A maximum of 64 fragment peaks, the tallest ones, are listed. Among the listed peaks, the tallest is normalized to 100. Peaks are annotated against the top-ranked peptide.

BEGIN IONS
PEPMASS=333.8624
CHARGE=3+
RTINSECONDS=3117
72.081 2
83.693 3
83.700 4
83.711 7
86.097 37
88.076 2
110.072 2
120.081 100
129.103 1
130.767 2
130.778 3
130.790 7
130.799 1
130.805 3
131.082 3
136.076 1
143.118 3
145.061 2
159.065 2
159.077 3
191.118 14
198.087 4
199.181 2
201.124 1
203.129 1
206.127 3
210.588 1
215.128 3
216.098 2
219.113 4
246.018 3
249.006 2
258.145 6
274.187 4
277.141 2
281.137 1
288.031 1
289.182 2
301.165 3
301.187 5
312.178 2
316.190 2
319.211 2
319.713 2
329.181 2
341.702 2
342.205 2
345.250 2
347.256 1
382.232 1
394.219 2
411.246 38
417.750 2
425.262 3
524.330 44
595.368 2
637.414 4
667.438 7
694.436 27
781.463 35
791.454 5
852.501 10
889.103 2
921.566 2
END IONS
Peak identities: 274.19 is y2; 411.25 is y3; 206.13 is y3++; 524.33 is y4; 637.41 is y5; 319.21 is y5++; 694.44 is y6; 781.46 is y7; 852.50 is y8; 219.11 is b2; 394.22 is y3-NH3; 382.23 is y7-H2O++; 417.75 is y8-H2O++; 191.12 is a2; 131.08 is internal-AS-CO; 145.06 is internal-SG; 159.08 is internal-AS; 198.09 is internal-ASG-H2O; 216.10 is internal-ASG; 258.15 is internal-SGL; 329.18 is internal-ASGL; 72.08 is imm(V); 86.10 is imm(L/I); 110.07 is imm(H); 120.08 is imm(F)
Suggested sequence: FASGLIHRV (99%)
Modifications: none; Molecular formula: C46H74N14O11; Theoretical neutral mass: 998.5661 Da; Error: -0.8 ppm; Share of listed intensity explained: 78%; Cleavages seen: 7 of 8; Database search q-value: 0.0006; Organism: Homo sapiens; Precursor neutral mass: 998.565 Da

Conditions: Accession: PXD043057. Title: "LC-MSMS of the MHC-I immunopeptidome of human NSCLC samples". Species sampled: Homo sapiens. Conditions of this sample: material: lung tumor tissue; clinical group: non-small cell lung carcinoma; extract: MHC class I immunoprecipitation (W6/32), eluted peptides. These peptides were analyzed without prior protease digestion. Mass spectrometer used: orbitrap.